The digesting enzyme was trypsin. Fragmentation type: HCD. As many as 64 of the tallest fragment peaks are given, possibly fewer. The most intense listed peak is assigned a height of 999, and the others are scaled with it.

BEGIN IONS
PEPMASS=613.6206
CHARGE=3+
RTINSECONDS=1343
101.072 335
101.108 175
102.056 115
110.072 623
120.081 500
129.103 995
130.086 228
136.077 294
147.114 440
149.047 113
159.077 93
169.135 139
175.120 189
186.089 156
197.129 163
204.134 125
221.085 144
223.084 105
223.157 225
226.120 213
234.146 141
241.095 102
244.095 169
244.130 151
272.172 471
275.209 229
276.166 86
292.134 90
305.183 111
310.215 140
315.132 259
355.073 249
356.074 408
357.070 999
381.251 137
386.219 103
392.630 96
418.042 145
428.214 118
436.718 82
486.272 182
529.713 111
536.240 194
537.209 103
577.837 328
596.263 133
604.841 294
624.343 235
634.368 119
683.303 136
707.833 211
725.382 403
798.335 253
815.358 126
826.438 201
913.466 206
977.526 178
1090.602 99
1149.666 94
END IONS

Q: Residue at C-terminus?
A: K, that is, lysine.

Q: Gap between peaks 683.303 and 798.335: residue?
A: The difference is 115.032, which corresponds to aspartate (D), residue mass 115.027.

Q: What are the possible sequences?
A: KDYEFDQSTTSFDKK
Confidence: 99%

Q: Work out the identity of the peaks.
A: 101.07 = imm Q; 101.11 = a1; 102.06 = imm E; 120.08 = imm F; 129.10 = y1-H2O; 130.09 = y1-NH3; 136.08 = imm Y; 147.11 = y1; 226.12 = b2-H2O; 244.13 = b2; 275.21 = y2; 536.24 = b4; 624.34 = y5; 683.30 = b5; 707.83 = y12-H2O^2+; 725.38 = y6; 798.34 = b6; 826.44 = y7; 913.47 = y8

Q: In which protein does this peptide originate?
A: Medium-chain fatty acid ethyl ester synthase/esterase 2 (EHT1, P38295), residues 114 to 128.

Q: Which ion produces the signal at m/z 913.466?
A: mz=913.466; ion=y8; description=the last 8 residues (STTSFDKK), charge 1+

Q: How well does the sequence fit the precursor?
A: The calculated m/z is 613.6196, so the error is +1.6 ppm.